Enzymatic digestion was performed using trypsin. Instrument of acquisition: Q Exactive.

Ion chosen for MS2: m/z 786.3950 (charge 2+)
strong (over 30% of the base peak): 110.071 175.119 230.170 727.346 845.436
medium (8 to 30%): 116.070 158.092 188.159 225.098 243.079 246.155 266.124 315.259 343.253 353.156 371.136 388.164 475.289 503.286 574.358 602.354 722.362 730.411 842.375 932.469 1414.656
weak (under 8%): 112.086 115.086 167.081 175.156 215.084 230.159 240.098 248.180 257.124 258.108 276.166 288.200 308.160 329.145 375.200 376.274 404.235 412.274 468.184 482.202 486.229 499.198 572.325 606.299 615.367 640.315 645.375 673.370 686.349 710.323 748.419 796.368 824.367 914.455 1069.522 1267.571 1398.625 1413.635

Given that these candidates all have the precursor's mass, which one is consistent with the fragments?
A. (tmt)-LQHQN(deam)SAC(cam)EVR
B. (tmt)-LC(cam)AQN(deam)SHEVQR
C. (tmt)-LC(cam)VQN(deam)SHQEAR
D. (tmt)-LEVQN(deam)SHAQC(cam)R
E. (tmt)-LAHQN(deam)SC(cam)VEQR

C, that is, (tmt)-LC(cam)VQN(deam)SHQEAR. b and y ions that find a matching peak: 2 for A, 4 for B, 13 for C, 2 for D and 2 for E.

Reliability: secure
Assigned peaks:
imm. H	110.071
imm. R-NH3	112.086
y1-NH3	158.092
y1	175.119
internal SH	225.098
cleaved tag	230.170
internal QE-H2O	240.098
y2	246.155
internal QE	258.108
internal HQ	266.124
a1	315.259
internal QEA	329.145
b1	343.253
internal SHQ	353.156
y3	375.200
internal C(cam)VQ	388.164
internal QN(deam)SH	468.184
a2	475.289
internal SHQE	482.202
y4-NH3	486.229
b2	503.286
a3	574.358
b3	602.354
y5	640.315
y6-NH3	710.323
y6	727.346
b4	730.411
y7-H2O	824.367
y7	842.375
b5	845.436
b6-H2O	914.455
b6	932.469
b7	1069.522